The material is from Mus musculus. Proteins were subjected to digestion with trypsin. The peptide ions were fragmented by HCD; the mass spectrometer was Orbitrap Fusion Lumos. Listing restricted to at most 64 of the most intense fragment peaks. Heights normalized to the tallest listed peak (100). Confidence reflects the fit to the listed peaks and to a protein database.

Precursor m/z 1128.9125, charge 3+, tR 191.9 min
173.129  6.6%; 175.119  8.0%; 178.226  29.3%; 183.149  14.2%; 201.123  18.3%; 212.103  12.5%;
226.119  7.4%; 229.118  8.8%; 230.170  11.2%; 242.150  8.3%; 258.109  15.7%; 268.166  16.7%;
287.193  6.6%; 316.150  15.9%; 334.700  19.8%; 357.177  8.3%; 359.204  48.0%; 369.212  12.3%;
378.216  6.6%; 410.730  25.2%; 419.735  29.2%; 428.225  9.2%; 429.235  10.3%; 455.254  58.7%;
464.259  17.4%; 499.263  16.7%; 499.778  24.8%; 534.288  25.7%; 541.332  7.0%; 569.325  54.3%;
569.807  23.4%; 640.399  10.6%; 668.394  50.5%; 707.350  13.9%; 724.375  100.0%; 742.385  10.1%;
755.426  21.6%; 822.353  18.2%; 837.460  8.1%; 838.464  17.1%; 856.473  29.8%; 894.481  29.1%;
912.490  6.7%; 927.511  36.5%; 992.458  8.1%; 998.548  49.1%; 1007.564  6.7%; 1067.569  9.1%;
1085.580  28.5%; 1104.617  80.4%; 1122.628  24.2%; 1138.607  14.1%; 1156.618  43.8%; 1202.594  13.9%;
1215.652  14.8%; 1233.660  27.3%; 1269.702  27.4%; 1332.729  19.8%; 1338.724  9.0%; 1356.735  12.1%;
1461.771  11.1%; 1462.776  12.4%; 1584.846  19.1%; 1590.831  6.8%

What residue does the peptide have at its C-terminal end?
Arginine (R).

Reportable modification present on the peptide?
Yes, the peptide carries a TMT 6/10/11-plex tag on the N-terminus and phosphorylation on S28.

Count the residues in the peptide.
Length: 31 residues.

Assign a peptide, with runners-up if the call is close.
[TMT6plex]-GPGQVSTAASALSLDLQEVEPLGLPQAS[Phospho]PSR
Confidence: confident

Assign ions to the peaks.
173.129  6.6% internal-LS-CO; 175.119  8.0% y1; 178.226  29.3% n/a; 183.149  14.2% n/a; 201.123  18.3% internal-LS; 212.103  12.5% n/a;
226.119  7.4% internal-PQ; 229.118  8.8% internal-LD; 230.170  11.2% whole tag; 242.150  8.3% internal-LQ; 258.109  15.7% internal-QE; 268.166  16.7% internal-PLG;
287.193  6.6% b1; 316.150  15.9% internal-SLD; 334.700  19.8% n/a; 357.177  8.3% internal-DLQ; 359.204  48.0% y3; 369.212  12.3% n/a;
378.216  6.6% n/a; 410.730  25.2% n/a; 419.735  29.2% n/a; 428.225  9.2% y4-H3PO4; 429.235  10.3% internal-LSLD; 455.254  58.7% n/a;
464.259  17.4% n/a; 499.263  16.7% y5-H3PO4; 499.778  24.8% n/a; 534.288  25.7% n/a; 541.332  7.0% a4; 569.325  54.3% b4;
569.807  23.4% n/a; 640.399  10.6% a5; 668.394  50.5% b5; 707.350  13.9% y13-NH3++; 724.375  100.0% y7-H3PO4; 742.385  10.1% n/a;
755.426  21.6% b6; 822.353  18.2% y7; 837.460  8.1% y8-H3PO4; 838.464  17.1% b7-H2O; 856.473  29.8% b7; 894.481  29.1% y9-H3PO4;
912.490  6.7% n/a; 927.511  36.5% b8; 992.458  8.1% y9; 998.548  49.1% b9; 1007.564  6.7% y10-H3PO4; 1067.569  9.1% b10-H2O;
1085.580  28.5% b10; 1104.617  80.4% y11-H3PO4; 1122.628  24.2% n/a; 1138.607  14.1% b11-H2O; 1156.618  43.8% b11; 1202.594  13.9% y11;
1215.652  14.8% n/a; 1233.660  27.3% y12-H3PO4; 1269.702  27.4% b12; 1332.729  19.8% y13-H3PO4; 1338.724  9.0% b13-H2O; 1356.735  12.1% b13;
1461.771  11.1% y14-H3PO4; 1462.776  12.4% y14-H3PO4 iso1; 1584.846  19.1% b15; 1590.831  6.8% n/a

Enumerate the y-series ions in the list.
y1, y3, y7, y9 and y11.